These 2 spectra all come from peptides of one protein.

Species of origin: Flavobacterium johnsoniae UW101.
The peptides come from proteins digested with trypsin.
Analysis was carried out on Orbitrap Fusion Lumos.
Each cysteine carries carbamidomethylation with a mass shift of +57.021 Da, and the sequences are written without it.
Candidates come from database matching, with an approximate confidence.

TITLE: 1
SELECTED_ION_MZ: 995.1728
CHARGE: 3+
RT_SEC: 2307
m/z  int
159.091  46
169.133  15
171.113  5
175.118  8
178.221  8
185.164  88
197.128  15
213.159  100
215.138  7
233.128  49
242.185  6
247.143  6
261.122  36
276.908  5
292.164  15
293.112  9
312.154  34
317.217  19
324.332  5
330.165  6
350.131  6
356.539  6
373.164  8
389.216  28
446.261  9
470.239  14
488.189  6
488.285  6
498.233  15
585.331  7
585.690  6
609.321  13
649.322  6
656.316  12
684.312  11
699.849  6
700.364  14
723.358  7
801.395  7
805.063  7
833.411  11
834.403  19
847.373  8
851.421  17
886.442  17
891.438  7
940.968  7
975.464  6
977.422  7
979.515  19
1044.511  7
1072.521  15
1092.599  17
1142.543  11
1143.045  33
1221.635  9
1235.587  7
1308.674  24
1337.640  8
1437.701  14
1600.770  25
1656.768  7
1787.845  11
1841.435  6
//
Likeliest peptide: LVVPYKPVDWWYESELKQNYEGIK - high, 99%
Interpreted peaks: W immonium = 159.091, int. VP-CO = 169.133, int. GI = 171.113, a2 = 185.164, int. VP = 197.128, b2 = 213.159, int. PY-CO = 233.128, y2-H2O = 242.185, int. PY = 261.122, int. YK = 292.164, int. YE = 293.112, int. PVD = 312.154, y3 = 317.217, int. SEL = 330.165, int. YEG = 350.131, int. WW = 373.164, int. PYK = 389.216, y4 = 446.261, int. DWW = 488.189, int. VPYK = 488.285, int. PVDW = 498.233, y5 = 609.321, int. PVDWW = 684.312, int. PYKPVD = 700.364, y6 = 723.358, y7-H2O = 833.411, y7-NH3 = 834.403, int. PVDWWY = 847.373, y7 = 851.421, y21^3 = 891.438, y8 = 979.515, y9 = 1092.599, y18^2 = 1142.543, y10 = 1221.635, y11 = 1308.674, y12 = 1437.701, y13 = 1600.770

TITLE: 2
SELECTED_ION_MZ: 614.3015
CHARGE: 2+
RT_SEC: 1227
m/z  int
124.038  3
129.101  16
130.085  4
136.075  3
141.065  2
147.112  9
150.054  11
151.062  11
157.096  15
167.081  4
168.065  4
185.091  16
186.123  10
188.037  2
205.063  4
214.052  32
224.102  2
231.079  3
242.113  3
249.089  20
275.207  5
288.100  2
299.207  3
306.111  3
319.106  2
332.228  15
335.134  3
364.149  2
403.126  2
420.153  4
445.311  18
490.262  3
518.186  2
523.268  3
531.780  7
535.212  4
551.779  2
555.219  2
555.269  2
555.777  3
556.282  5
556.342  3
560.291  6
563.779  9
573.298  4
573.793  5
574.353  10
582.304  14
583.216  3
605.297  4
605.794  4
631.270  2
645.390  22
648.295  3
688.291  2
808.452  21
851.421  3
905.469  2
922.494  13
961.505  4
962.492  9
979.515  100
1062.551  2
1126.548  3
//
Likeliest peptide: TM(ox)GNYAELGKK - high, 99%
Interpreted peaks: y1-H2O = 129.101, y1-NH3 = 130.085, Y immonium = 136.075, y1 = 147.112, b2-CH4SO = 185.091, int. GK = 186.123, int. M(ox)G = 205.063, b2-H2O = 231.079, b3-CH4SO = 242.113, b2 = 249.089, y2 = 275.207, b3-H2O = 288.100, int. LGK = 299.207, b3 = 306.111, int. M(ox)GN = 319.106, y3 = 332.228, int. GNY = 335.134, int. YAE = 364.149, b4-NH3 = 403.126, b4 = 420.153, y4 = 445.311, y9^2 = 490.262, y10-CH4SO^2 = 531.780, a5 = 555.219, y10-NH3^2 = 555.269, y5-H2O = 556.342, y10^2 = 563.779, y5 = 574.353, prec-CH4SO^2 = 582.304, b5 = 583.216, prec-H2O^2 = 605.297, prec-NH3^2 = 605.794, y6 = 645.390, y7 = 808.452, y8-NH3 = 905.469, y8 = 922.494, y9-H2O = 961.505, y9-NH3 = 962.492, y9 = 979.515, y10-CH4SO = 1062.551, y10 = 1126.548

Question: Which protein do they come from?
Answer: Peptidase family S33-like protein (Fjoh_2626, A5FGM2).

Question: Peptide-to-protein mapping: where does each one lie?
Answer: LVVPYKPVDWWYESELKQNYEGIK (173-196), TMGNYAELGKK (282-292).

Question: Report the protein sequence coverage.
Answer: Sequence coverage is 11% (35 of 330 residues).